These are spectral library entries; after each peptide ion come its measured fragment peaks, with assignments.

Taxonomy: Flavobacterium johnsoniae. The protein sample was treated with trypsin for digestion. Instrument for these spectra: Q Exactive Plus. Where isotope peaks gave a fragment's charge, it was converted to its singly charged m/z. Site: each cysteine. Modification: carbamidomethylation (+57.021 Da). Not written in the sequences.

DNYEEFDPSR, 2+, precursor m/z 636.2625
88.040:9 [a1] 101.072:4 102.055:4 [E immonium] 119.048:5
120.081:7 [F immonium] 129.102:19 136.039:4 136.076:41 [Y immonium]
143.082:3 151.447:3 154.050:12 171.076:6
175.119:15 [y1] 181.097:3 185.055:9 187.144:15
188.242:3 195.040:5 200.036:4 200.138:3
202.083:6 [a2] 204.085:3 212.066:6 [b2-H2O] 213.051:7 [b2-NH3]
215.138:6 230.077:62 [b2] 235.074:13 265.118:9 [YE-CO internal]
293.113:12 [YE internal] 300.117:5 [DPS internal] 342.177:6 [y3-NH3] 348.118:17
359.203:100 [y3] 364.118:8 376.115:6 [b3-NH3] 393.142:4 [b3]
430.104:3 474.228:13 [y4] 552.318:9 621.299:37 [y5]
667.338:8 750.340:54 [y6] 795.396:21 861.371:8 [y7-H2O]
879.383:41 [y7] 908.475:9 1020.506:3 1037.521:26
1042.449:23 [y8]
Assignment confidence: almost certain